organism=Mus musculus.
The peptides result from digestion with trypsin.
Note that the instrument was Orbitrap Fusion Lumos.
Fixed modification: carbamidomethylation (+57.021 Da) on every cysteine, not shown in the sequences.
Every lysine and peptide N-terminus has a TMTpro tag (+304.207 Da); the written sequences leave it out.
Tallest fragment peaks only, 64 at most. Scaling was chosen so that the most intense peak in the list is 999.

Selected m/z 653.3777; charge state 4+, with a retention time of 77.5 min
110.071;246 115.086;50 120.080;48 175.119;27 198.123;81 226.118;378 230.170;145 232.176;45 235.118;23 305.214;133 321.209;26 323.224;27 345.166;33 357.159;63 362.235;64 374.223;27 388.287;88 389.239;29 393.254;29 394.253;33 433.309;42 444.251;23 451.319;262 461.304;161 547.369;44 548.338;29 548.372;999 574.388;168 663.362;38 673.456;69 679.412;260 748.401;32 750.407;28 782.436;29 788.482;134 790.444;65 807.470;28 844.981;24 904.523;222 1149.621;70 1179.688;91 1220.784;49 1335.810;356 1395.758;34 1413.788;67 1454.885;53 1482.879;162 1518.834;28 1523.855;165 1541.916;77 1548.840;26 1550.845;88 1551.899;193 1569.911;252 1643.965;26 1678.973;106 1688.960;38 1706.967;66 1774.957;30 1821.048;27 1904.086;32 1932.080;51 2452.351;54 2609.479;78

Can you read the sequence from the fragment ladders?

Precursor m/z 653.3777 at 4+ works out to 2609.482 Da neutral mass.

y ladder, starting at 19.018 for water plus a proton, read from the C-terminus:
y1 451.319: +432.301 = K(+304.21)
y2 548.372: +97.053 = P
y3 679.412: +131.040 = M
y4 807.470: +128.058 = Q
y5 904.523: +97.053 = P
From the final y ion to the whole peptide (MH+): 1705.97 = a gap, left open

b series, read from the N-terminus, starting from a proton (1.007):
b1 362.235: +361.228 = G with the terminal +304.21
b2 461.304: +99.069 = V
b3 574.388: +113.084 = L/I
b4 673.456: +99.068 = V
b5 788.482: +115.026 = D
b6 1220.784: +432.302 = K(+304.21)
b7 1335.810: +115.026 = D
b8 1482.879: +147.069 = F
b9 1569.911: +87.032 = S
b10 1706.967: +137.056 = H
b12 1932.080: +225.113 = a gap that fits P + Q (order open)
Between the last b ion and the whole peptide (MH+ - H2O): 660.40 = a gap, left open

This spectrum was matched to GVIVDKDFSHPQMPK, which has a computed mass of 2609.482 Da. The steps do not tell L from I, so the letters chosen there are not shown by the ladders.

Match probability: 0.99
Annotated peaks: 548.37 [y2] | 226.12 [int(PQ)] | 1335.81 [b7] | 451.32 [y1] | 679.41 [y3] | 1569.91 [b9] | 110.07 [imm. H] | 904.52 [y5] | 1551.90 [b9-H2O] | 574.39 [b3] | 1482.88 [b8] | 461.30 [b2] | 788.48 [b5] | 305.21 [intact tag] | 1678.97 [a10] | 198.12 [int(PQ-CO)] | 1541.92 [a9] | 673.46 [b4] | 1706.97 [b10] | 790.44 [y4-NH3] | 362.24 [b1] | 357.16 [int(PQM)] | 1454.89 [a8] | 1932.08 [b12] | 1220.78 [b6] | 120.08 [imm. F] | 433.31 [a2] | 1688.96 [b10-H2O] | 663.36 [int(DKD)] | 1904.09 [a12] | 782.44 [int(KDFS)] | 548.34 [int(DK)] | 807.47 [y4] | 844.98 [b10-H2O 2+] | 235.12 [int(HP)] | 444.25 [y5-NH3 2+]